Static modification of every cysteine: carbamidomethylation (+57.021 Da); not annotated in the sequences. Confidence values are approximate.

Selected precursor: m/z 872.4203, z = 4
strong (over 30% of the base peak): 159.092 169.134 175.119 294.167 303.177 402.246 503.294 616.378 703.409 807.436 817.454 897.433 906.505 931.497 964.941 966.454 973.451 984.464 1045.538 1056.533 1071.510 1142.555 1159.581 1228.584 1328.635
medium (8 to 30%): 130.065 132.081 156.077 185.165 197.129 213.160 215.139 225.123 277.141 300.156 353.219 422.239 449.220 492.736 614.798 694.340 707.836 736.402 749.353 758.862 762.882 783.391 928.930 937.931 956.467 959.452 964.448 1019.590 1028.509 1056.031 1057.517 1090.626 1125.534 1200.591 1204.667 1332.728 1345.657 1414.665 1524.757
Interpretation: HRPSSAFNSPFWTTNSGAPVWNNNNSLTVGAR
Certainty: 0.99
Modifications: none; Mass error: -2.7 ppm; Matched intensity: 75%; Bond coverage: 19 of 31; Protein match: Catalase (KK1_030561, A0A151RZ96); Protein positions: 3-34; Species: Cajanus cajan
What each peak is: {"159.092": "W immonium", "169.134": "internal PV-CO", "175.119": "y1", "197.129": "internal PV", "215.139": "internal LT", "277.141": "b2-NH3", "294.167": "b2", "303.177": "y3", "402.246": "y4", "449.220": "b8++", "492.736": "b9++", "503.294": "y5", "614.798": "b11++", "616.378": "y6", "703.409": "y7", "707.836": "b12++", "749.353": "b13-H2O++", "762.882": "y14-NH3++", "783.391": "b7", "817.454": "y8", "897.433": "b8", "928.930": "b17-H2O++", "931.497": "y9", "937.931": "b17++", "956.467": "a9", "964.448": "b18-H2O++", "964.941": "b18-NH3++", "966.454": "b9-H2O", "973.451": "b18++", "984.464": "b9", "1028.509": "y10-NH3", "1045.538": "y10", "1071.510": "b20++", "1142.555": "y11-NH3", "1159.581": "y11", "1200.591": "a11", "1228.584": "b11", "1328.635": "y12-NH3", "1345.657": "y12", "1414.665": "b12", "1524.757": "y14-NH3"}

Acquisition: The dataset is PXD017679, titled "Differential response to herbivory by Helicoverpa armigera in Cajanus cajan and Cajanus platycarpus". The sample is from Cajanus cajan. Recorded for this sample: material: leaf. The proteins had been digested by trypsin. Tandem mass spectra were obtained on Q Exactive HF.